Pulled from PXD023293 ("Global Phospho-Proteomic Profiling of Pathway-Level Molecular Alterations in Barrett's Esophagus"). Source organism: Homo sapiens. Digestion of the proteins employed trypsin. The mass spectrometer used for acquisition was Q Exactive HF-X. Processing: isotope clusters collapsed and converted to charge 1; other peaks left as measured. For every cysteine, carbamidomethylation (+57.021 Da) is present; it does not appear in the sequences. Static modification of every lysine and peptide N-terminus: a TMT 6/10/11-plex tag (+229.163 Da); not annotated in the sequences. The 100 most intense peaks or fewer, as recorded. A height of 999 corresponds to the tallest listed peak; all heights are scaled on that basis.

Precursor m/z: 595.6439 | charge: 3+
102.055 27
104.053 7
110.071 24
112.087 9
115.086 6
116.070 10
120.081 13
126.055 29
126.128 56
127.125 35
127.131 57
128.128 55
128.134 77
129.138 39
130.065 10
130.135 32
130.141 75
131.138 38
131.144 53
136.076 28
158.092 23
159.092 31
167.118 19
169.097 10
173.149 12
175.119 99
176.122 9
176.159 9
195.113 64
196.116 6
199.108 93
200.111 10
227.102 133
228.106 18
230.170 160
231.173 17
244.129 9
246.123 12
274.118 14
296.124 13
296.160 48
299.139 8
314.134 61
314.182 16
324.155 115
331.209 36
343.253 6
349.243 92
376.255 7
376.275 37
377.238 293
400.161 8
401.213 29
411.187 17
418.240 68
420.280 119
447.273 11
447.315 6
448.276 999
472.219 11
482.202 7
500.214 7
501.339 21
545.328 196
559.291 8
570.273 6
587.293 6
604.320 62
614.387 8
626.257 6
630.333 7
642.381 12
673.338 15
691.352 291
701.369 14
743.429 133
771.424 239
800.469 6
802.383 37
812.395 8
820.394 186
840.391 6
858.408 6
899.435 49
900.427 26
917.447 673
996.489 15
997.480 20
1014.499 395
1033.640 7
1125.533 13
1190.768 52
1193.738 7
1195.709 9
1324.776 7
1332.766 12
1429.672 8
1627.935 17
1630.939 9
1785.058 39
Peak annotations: 175.12 is y1 +R | 331.21 is y3 +GV | 418.24 is y4 +S | 604.32 is y5 +W | 691.35 is y6 +S | 820.39 is y7 +E | 917.45 is y8 +P | 1014.50 is y9 +P | 377.24 is b1 +F | 448.28 is b2 +A | 545.33 is b3 +P | 642.38 is b4 +P | 771.42 is b5 +E | 158.09 is y1-NH3 | 314.18 is y3-NH3 | 401.21 is y4-NH3 | 587.29 is y5-NH3 | 673.34 is y6-H2O | 802.38 is y7-H2O | 899.44 is y8-H2O | 900.43 is y8-NH3 | 996.49 is y9-H2O | 997.48 is y9-NH3 | 1125.53 is y10-H2O | 349.24 is a1 | 420.28 is a2 | 614.39 is a4 | 743.43 is a5 | 167.12 is internal PP-CO | 169.10 is internal AP | 195.11 is internal PP | 199.11 is internal PE-CO | 227.10 is internal PE | 244.13 is internal SGV | 246.12 is internal SW-CO | 274.12 is internal SW | 296.12 is internal PES-H2O | 314.13 is internal PES | 324.16 is internal PPE | 411.19 is internal PPES | 500.21 is internal PESW | 102.06 is imm(E) | 112.09 is imm(R-NH3) | 120.08 is imm(F) | 159.09 is imm(W) | 230.17 is intact tag | 126.13 is reporter | 127.13 is reporter | 127.13 is reporter | 128.13 is reporter | 128.13 is reporter | 129.14 is reporter | 130.14 is reporter | 130.14 is reporter | 131.14 is reporter | 131.14 is reporter | 176.12 is y1 13C | 196.12 is internal PP 13C | 200.11 is internal PE-CO 13C | 228.11 is internal PE 13C | 231.17 is intact tag 13C
Best hit: FAPPEPPESWSGVR
Match probability: 0.99
Monoisotopic mass: 1783.9096 Da; Precursor mass error: +0.1 ppm; Bond coverage: 12 of 13